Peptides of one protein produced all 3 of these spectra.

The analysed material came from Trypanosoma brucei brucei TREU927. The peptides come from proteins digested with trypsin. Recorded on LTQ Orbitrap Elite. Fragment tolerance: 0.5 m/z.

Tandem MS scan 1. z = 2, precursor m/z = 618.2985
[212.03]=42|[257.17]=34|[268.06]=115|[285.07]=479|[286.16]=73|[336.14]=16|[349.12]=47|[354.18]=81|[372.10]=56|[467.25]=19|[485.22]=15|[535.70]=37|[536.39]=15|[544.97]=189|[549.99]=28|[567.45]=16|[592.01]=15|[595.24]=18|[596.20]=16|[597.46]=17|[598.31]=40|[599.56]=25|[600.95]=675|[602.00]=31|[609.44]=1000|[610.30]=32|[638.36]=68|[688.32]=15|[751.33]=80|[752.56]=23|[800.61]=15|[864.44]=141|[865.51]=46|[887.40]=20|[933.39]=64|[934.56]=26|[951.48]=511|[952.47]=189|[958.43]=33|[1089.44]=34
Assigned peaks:
ion	m/z
y3	349.12
y5	638.36
y6	751.33
y7	864.44
y8	951.48
y9(2+)	544.97
b2	285.07
b3	372.10
b4	485.22
b5	598.31
b7	887.40
b8	958.43
b9	1089.44
y8-18	933.39
y9-18(2+)	535.70
b2-17	268.06
b3-18	354.18
b4-18	467.25
a2	257.17
p-18(2+)	609.44
y7 M+1	865.51
y8-18 M+1	934.56
y8 M+1	952.47
Best candidate: FHSLLC[+57.0215]EAMK
Posterior probability: 99%

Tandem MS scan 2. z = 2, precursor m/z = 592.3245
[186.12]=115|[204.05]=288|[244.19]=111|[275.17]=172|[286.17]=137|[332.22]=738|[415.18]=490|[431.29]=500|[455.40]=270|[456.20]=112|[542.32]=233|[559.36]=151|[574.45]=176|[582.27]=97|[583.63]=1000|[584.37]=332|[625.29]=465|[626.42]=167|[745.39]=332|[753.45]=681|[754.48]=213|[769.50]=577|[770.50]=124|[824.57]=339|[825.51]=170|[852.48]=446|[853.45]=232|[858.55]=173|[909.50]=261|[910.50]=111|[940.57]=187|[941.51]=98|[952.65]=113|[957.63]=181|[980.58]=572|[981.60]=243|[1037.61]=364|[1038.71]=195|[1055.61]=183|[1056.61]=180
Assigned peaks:
ion	m/z
y2	204.05
y3	275.17
y4	332.22
y5	431.29
y6	559.36
y8	769.50
b2	286.17
b3	415.18
b5	625.29
b6	753.45
b7	852.48
b8	909.50
b8(2+)	455.40
b9	980.58
b10	1037.61
y2-18	186.12
y6-17	542.32
p-18(2+)	583.63
b5 M+1	626.42
b6 M+1	754.48
y8 M+1	770.50
b7 M+1	853.45
b8 M+1	910.50
b9 M+1	981.60
b10 M+1	1038.71
Best candidate: REEPIQVGAGK
Posterior probability: 99%

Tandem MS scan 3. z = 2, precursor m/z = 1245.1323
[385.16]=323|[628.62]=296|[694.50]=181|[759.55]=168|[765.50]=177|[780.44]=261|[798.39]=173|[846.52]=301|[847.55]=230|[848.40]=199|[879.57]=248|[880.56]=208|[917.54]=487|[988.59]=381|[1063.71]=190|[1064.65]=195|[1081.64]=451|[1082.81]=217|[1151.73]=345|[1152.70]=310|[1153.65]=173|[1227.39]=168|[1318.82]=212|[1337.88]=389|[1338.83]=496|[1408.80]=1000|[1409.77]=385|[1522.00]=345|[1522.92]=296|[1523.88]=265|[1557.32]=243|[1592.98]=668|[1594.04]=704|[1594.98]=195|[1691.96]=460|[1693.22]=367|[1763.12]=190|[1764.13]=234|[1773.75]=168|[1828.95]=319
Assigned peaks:
ion	m/z
y3	385.16
y5	628.62
y6	759.55
y7	846.52
y8	917.54
y9	988.59
y10	1151.73
y12	1337.88
y13	1408.80
y14	1522.00
y15	1592.98
y16	1691.96
y17	1763.12
b9	798.39
b12	1081.64
b15	1338.83
b9-18	780.44
b10-18	879.57
b12-18	1063.71
b12-17	1064.65
b12 M+1	1082.81
y13 M+1	1409.77
y14 M+1	1522.92
y15 M+1	1594.04
y17 M+1	1764.13
Best candidate: NC[+57.0215]LGGPGAAVALAVSYAASMGWPLR
Posterior probability: 90%

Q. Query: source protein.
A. REH2-associated factor 2 (H2F2, Q584U2).

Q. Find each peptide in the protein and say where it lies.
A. FHSLLCEAMK (50-59), REEPIQVGAGK (196-206), NCLGGPGAAVALAVSYAASMGWPLR (207-231).

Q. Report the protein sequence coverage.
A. 17% of the protein: 46 of 267 residues.